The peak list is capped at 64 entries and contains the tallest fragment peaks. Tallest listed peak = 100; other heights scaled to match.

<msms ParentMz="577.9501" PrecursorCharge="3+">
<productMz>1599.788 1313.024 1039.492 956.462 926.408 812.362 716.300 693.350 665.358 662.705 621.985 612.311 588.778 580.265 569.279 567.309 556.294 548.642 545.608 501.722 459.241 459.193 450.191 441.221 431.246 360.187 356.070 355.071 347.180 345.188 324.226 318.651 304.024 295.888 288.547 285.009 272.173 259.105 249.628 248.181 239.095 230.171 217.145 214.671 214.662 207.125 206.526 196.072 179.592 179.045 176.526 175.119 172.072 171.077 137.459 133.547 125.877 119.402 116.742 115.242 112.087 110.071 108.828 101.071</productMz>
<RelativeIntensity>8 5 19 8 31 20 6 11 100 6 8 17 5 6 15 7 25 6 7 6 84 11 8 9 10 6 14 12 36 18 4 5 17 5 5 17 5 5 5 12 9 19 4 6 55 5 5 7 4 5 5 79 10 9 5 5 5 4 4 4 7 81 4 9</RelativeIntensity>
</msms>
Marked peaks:
101.071 → Q immonium
110.071 → H immonium
112.087 → R-NH3 immonium
175.119 → y1
230.171 → intact tag
347.180 → b4(2+)
431.246 → a2
441.221 → y3
459.241 → b2
556.294 → b3
569.279 → y4
580.265 → y9-NH3(2+)
588.778 → y9(2+)
665.358 → a4
693.350 → b4
812.362 → y6
926.408 → y7
1039.492 → y8
Best candidate: (tmt)-DNPHINNEQHER
Reliability: high
Modified residues: a TMT 6/10/11-plex tag on the N-terminus
Mass error: -0.2 ppm
Explained intensity: 59%
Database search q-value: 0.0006
Protein: Isoform 2 of Coiled-coil domain-containing protein 50 (CCDC50, Q8IVM0-2)
Organism: Homo sapiens
Precursor neutral mass: 1730.828 Da
Order not shown by the fragments: D1-N2, N7-E8, H10-E11

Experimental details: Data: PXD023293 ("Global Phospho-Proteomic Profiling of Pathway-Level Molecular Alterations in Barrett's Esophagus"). Organism of origin: Homo sapiens. Sample conditions: material: esophageal biopsy; multiplexed: Barrett's esophagus, paired adjacent normal and non-Barrett's control biopsies. Proteins were subjected to digestion with trypsin. Run on Q Exactive HF-X. Fragments with a clear isotope pattern were recalculated as singly charged ions.